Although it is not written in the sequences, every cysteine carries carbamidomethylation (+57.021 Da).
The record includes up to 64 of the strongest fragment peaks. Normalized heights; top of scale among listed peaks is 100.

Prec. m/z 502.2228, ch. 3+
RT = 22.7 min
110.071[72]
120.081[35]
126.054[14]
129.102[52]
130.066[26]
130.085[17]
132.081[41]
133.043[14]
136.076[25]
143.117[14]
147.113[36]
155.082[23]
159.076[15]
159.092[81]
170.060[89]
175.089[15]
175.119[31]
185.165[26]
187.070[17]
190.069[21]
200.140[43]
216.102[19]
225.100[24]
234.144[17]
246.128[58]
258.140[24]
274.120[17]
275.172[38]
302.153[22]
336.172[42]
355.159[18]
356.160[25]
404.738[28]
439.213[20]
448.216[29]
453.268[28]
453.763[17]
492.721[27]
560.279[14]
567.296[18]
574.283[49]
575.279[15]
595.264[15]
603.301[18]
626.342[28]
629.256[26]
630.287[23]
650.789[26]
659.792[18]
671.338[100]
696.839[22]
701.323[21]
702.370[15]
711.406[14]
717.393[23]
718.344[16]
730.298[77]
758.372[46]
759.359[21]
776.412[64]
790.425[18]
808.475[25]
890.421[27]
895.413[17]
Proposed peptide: WEYMHSPPENSK (prob. 99%)
Mods: none; Calculated monoisotopic mass: 1503.6453 Da; Precursor error: +0.9 ppm; Intensity explained: 34%; Protein match: Oxygen-dependent coproporphyrinogen-III oxidase, mitochondrial (Cpox, P36552); Location: 416-427; Taxon: Mus musculus; Order not shown by the fragments: Y3-M4, P8-N10
Peak identities:
110.071	immonium H
129.102	y1-H2O
130.085	y1-NH3
136.076	immonium Y
147.113	y1
159.092	immonium W
234.144	y2
336.172	y6++
439.213	y8-H2O++
448.216	y8++
574.283	y5
595.264	y10++
650.789	y11-H2O++
659.792	y11++
671.338	y6
758.372	y7

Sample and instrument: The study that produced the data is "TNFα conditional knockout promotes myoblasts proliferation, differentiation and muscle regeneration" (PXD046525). The specimen is from Mus musculus. Nuclear/cytoplasmic protein kit extraction, sonication, acetone precipitation, trypsin digestion, DTT/IAA; nanoLC (EASY-nLC 1200, 25 cm C18, 90 min gradient) on Orbitrap Exploris 480 with FAIMS (-45/-65 V), DDA top-25 HCD. Recorded for this sample: material: primary myoblasts; genotype: floxed control (Tnf flox); time: 2 days differentiation; extract: cytoplasmic protein fraction. The protease used was trypsin. Peptides were fragmented with HCD and the spectra were recorded on Orbitrap Exploris 480.